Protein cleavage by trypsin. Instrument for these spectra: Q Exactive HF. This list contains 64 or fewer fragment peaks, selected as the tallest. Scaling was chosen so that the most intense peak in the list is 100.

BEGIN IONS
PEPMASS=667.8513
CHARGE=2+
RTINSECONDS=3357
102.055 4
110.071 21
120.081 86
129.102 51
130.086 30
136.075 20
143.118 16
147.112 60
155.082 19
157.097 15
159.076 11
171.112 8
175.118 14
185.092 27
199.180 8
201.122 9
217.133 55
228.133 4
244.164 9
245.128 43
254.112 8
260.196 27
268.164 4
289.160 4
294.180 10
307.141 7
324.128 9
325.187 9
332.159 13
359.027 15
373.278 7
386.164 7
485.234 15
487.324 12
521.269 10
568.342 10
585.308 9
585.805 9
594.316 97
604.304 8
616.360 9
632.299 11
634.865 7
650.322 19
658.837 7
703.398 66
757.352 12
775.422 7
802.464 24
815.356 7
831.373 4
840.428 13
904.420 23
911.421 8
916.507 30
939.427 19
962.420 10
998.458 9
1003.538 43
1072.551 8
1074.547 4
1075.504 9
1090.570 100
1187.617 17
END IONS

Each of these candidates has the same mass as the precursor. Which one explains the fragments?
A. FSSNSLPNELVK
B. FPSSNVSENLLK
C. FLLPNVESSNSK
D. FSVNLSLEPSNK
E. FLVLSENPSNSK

Answer: B
In terms of matched b and y ions, the counts are 3 for A, 17 for B, 4 for C, 4 for D and 4 for E.

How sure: very high
Labelled peaks: 147.11: y1+ | 260.20: y2+ | 373.28: y3+ | 487.32: y4+ | 616.36: y5+ | 703.40: y6+ | 802.46: y7+ | 916.51: y8+ | 1003.54: y9+ | 1090.57: y10+ | 1187.62: y11+ | 594.32: y11++ | 245.13: b2+ | 332.16: b3+ | 632.30: b6+ | 962.42: b9+ | 1075.50: b10+ | 129.10: y1-H2O+ | 130.09: y1-NH3+ | 1072.55: y10-H2O+ | 585.31: y11-H2O++ | 585.81: y11-NH3++ | 217.13: a2+ | 604.30: a6+ | 658.84: precursor-H2O++ | 157.10: internal PS-CO | 185.09: internal PS | 228.13: internal NL | 386.16: internal PSSN | 485.23: internal PSSNV | 102.06: immonium E | 120.08: immonium F